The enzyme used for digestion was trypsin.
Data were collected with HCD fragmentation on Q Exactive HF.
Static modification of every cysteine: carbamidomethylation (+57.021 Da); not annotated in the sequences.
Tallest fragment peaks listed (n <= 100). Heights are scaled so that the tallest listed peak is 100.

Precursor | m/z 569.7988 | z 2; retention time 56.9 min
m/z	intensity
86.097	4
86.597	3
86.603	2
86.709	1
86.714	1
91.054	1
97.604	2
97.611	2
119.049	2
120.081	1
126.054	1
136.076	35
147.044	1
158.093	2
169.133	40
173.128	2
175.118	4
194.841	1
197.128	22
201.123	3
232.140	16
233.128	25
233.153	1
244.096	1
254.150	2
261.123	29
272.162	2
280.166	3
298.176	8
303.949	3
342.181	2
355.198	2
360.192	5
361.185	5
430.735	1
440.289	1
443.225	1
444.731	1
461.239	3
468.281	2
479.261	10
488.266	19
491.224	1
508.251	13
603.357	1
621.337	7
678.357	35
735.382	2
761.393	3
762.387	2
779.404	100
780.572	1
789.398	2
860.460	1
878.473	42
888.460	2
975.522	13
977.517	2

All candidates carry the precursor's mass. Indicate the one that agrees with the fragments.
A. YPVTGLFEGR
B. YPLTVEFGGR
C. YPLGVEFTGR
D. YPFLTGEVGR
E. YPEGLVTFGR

YPVTGLFEGR, listed as A. Matching the b and y ions to the spectrum gives 13 for A, 6 for B, 6 for C, 6 for D and 6 for E.

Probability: 99%
Marked peaks: 175.12 = y1+ | 232.14 = y2+ | 361.19 = y3+ | 508.25 = y4+ | 621.34 = y5+ | 678.36 = y6+ | 779.40 = y7+ | 878.47 = y8+ | 975.52 = y9+ | 488.27 = y9++ | 261.12 = b2+ | 360.19 = b3+ | 461.24 = b4+ | 158.09 = y1-NH3+ | 491.22 = y4-NH3+ | 761.39 = y7-H2O+ | 860.46 = y8-H2O+ | 430.74 = y8-H2O++ | 479.26 = y9-H2O++ | 342.18 = b3-H2O+ | 443.23 = b4-H2O+ | 233.13 = a2+ | 169.13 = internal PV-CO | 173.13 = internal VT-CO | 197.13 = internal PV | 201.12 = internal VT | 254.15 = internal TGL-H2O | 272.16 = internal TGL | 280.17 = internal PVT-H2O | 298.18 = internal PVT | 355.20 = internal PVTG | 468.28 = internal PVTGL | 86.10 = imm(L/I) | 120.08 = imm(F) | 136.08 = imm(Y)